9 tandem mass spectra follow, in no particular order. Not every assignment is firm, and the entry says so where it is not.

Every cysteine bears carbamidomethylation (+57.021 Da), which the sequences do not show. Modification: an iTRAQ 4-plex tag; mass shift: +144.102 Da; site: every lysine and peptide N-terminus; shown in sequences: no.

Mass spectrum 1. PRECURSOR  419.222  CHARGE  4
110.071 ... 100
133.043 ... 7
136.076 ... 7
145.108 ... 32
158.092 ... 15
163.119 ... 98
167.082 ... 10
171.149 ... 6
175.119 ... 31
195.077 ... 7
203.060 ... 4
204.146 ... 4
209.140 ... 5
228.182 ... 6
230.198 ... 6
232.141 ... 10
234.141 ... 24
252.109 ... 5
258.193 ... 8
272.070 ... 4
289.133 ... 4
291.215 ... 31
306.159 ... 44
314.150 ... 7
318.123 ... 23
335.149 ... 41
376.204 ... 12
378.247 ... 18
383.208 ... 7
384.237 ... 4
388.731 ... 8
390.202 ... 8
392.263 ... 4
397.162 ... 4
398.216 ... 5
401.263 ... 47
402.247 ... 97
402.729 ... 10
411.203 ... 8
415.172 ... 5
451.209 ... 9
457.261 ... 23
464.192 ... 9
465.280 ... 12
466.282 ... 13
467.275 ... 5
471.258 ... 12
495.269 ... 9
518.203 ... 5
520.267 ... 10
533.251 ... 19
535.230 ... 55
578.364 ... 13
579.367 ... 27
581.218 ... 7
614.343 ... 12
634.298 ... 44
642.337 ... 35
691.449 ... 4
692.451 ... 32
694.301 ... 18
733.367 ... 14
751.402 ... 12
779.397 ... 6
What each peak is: none
Top hit: not identified

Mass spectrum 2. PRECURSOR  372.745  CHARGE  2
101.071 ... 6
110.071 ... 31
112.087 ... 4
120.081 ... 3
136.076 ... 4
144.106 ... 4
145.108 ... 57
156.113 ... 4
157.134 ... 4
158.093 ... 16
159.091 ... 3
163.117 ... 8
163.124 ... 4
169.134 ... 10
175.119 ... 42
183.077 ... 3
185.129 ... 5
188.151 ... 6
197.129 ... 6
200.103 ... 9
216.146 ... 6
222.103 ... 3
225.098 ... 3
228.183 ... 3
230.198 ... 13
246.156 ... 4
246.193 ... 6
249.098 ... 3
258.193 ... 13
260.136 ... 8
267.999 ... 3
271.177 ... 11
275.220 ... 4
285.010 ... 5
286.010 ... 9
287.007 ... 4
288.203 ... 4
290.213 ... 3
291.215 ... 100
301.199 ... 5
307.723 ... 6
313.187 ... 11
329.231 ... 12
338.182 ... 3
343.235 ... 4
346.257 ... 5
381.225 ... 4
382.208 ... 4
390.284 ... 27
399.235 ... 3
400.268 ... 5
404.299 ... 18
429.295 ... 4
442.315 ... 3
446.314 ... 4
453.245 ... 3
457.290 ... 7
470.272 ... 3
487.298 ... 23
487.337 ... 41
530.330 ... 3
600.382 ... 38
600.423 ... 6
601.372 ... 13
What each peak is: none
Top hit: no peptide assigned

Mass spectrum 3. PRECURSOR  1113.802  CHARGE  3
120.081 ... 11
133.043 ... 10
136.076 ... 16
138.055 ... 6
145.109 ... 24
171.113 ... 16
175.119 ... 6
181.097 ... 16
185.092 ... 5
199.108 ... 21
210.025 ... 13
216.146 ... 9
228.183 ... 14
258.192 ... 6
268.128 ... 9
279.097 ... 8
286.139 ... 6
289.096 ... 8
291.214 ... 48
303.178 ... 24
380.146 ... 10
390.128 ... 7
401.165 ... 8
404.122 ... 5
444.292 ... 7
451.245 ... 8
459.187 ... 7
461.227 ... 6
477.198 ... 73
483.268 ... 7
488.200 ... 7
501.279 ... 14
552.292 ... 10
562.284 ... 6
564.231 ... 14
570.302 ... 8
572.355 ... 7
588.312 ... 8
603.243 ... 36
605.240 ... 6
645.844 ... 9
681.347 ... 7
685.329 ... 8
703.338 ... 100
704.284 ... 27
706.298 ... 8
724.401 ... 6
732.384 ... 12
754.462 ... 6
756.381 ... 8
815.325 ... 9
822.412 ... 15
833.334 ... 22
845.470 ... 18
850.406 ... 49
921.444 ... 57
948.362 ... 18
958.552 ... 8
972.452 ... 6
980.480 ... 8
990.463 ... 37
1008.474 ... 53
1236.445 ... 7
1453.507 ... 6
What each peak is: none
Top hit: no confident match

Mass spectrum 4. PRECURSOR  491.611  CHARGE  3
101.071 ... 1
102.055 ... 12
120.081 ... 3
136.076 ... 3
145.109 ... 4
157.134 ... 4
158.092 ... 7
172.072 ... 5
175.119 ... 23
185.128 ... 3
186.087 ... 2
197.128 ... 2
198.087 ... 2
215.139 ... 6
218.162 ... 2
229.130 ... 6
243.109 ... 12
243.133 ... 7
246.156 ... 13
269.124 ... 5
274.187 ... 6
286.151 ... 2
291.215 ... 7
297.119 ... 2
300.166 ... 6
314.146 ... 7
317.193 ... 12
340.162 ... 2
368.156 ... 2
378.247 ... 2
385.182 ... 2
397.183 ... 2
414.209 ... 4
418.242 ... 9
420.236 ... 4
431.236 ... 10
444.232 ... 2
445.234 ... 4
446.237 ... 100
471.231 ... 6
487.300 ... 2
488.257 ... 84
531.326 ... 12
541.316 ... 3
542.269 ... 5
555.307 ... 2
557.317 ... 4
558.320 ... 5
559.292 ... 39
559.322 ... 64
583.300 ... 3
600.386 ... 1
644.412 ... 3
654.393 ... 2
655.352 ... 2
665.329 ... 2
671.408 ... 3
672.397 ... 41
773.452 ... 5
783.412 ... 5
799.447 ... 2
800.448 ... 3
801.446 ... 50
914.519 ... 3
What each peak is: none
Top hit: unassigned

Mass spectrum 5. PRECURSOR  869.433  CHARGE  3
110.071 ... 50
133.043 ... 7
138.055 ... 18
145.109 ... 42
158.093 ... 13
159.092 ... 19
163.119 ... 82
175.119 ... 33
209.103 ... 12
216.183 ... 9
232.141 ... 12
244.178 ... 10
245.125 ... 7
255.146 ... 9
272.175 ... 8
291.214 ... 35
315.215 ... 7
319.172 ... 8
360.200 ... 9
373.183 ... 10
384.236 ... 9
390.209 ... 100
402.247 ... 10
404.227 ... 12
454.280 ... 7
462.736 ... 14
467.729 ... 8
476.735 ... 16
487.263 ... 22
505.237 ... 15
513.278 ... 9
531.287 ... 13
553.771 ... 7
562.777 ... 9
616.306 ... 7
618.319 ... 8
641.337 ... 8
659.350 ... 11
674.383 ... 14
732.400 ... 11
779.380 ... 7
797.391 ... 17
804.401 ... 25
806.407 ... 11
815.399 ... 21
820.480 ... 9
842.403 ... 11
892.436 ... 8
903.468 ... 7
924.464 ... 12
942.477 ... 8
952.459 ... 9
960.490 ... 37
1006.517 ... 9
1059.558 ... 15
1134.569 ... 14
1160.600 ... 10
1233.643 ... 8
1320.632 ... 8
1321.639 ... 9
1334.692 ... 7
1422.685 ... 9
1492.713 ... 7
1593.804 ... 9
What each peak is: none
Top hit: unknown

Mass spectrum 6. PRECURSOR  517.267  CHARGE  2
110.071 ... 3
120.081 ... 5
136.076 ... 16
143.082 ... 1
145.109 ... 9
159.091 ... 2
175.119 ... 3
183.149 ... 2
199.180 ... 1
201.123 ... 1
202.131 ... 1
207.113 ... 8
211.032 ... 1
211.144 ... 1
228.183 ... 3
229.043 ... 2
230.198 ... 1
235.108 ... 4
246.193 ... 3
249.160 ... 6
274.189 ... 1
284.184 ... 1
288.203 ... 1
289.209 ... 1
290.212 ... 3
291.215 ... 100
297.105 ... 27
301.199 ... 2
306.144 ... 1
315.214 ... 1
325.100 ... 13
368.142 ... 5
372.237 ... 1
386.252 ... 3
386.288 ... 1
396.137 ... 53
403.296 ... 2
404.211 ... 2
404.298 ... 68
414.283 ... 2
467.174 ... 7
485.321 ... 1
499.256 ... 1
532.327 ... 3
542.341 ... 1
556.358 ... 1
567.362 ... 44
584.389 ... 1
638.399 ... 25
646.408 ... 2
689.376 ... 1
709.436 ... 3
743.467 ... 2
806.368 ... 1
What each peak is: none
Top hit: no peptide assigned

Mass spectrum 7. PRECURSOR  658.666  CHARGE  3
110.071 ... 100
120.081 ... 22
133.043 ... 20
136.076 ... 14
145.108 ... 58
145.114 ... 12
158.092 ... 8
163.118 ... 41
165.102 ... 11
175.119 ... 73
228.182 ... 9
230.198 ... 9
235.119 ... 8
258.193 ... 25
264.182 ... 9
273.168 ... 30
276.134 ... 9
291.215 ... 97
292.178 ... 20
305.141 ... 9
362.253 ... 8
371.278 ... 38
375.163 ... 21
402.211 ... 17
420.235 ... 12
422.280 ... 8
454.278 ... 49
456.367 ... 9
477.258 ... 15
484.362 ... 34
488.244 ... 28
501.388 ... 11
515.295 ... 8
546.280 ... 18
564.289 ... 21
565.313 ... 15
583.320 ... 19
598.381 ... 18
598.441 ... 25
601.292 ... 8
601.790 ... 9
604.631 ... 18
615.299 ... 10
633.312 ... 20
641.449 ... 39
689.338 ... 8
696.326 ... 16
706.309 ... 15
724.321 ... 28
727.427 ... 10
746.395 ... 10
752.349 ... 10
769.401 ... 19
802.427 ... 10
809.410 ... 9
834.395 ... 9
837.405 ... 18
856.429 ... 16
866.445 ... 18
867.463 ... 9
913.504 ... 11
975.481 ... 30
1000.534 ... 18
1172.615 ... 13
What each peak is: none
Top hit: no peptide assigned

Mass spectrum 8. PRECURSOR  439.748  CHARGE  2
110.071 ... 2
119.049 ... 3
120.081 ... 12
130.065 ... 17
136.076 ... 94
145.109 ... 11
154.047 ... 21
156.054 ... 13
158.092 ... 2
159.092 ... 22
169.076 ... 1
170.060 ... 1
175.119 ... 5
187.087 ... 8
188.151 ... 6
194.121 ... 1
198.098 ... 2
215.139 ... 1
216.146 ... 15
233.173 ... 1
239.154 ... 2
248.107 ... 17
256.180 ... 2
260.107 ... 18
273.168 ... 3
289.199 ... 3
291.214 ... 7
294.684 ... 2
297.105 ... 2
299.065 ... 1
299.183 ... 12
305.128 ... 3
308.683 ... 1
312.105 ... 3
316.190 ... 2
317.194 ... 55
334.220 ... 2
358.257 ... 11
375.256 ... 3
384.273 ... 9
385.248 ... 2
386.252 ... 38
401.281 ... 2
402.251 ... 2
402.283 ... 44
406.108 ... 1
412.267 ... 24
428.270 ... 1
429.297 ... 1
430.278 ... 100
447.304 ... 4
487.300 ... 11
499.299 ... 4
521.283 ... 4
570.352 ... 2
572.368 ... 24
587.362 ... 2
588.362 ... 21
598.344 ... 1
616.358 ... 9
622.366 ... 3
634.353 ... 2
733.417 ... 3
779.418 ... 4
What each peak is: none
Top hit: no confident match

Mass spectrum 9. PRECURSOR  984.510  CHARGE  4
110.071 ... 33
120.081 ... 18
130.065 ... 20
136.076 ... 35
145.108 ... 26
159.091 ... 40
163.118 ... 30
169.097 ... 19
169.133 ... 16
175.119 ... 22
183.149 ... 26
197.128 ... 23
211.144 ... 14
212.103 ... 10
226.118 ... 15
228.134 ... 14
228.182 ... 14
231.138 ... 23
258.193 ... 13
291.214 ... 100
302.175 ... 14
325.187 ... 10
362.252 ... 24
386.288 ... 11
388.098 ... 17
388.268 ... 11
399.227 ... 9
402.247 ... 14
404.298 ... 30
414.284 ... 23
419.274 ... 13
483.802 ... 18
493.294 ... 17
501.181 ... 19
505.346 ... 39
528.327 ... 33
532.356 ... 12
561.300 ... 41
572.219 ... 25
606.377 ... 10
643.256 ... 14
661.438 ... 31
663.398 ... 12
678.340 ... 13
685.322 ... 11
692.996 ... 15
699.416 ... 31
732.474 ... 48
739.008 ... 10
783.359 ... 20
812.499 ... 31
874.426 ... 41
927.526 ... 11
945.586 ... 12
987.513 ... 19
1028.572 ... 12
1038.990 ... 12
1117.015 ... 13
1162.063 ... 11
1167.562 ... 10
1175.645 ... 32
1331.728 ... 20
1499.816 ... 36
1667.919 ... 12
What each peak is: none
Top hit: not identified

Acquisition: Source species: Mus musculus. Sample conditions: material: sperm; itraq mix: Cmtm4 knockout and wild type. Digestion was done with trypsin. The instrument used was Q Exactive.